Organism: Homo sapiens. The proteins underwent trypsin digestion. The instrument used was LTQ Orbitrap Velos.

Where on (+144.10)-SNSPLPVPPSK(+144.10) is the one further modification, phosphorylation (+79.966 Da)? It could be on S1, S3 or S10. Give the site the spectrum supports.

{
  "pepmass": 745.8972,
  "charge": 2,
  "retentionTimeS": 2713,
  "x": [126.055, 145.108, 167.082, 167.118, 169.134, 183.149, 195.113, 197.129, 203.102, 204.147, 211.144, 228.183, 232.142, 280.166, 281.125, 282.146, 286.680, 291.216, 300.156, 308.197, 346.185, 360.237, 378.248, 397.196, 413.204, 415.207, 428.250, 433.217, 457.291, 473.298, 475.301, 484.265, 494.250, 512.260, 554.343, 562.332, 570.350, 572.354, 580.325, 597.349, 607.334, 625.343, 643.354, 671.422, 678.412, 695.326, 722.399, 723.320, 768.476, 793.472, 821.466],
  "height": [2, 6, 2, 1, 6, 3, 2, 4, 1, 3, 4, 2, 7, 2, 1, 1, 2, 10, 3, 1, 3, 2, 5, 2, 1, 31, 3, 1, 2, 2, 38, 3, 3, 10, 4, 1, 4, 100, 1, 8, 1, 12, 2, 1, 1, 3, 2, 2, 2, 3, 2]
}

The site of modification is S3; the peptide is (+144.10)-SNS(+79.97)PLPVPPSK(+144.10). There is a fit between b1 at 232.142 and b2 at 346.185 and S3, and none between b1 at 232.142 and b2 at 346.185 and S1. Checked against y2 at 378.248, y3 at 475.301 and y4 at 572.354: S3 fits, no fit for S10.

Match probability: 0.99
Ions assigned:
| m/z | ion |
|---|---|
| 291.216 | y1 +K(+144.10) |
| 378.248 | y2 +S |
| 475.301 | y3 +P |
| 572.354 | y4 +P |
| 671.422 | y5 +V |
| 768.476 | y6 +P |
| 232.142 | b1 +(+144.10)-S |
| 346.185 | b2 +N |
| 723.320 | b5 +S(+79.97)PL |
| 360.237 | y2-H2O |
| 457.291 | y3-H2O |
| 554.343 | y4-H2O |
| 415.207 | b3-H3PO4 |
| 512.260 | b4-H3PO4 |
| 625.343 | b5-H3PO4 |
| 722.399 | b6-H3PO4 |
| 821.466 | b7-H3PO4 |
| 204.147 | a1 |
| 695.326 | a5 |
| 167.118 | int PP-CO |
| 169.134 | int PV-CO |
| 183.149 | int PL-CO |
| 195.113 | int PP |
| 197.129 | int PV |
| 211.144 | int PL |
| 282.146 | int PPS |
| 308.197 | int PLP |
| 145.108 | intact tag |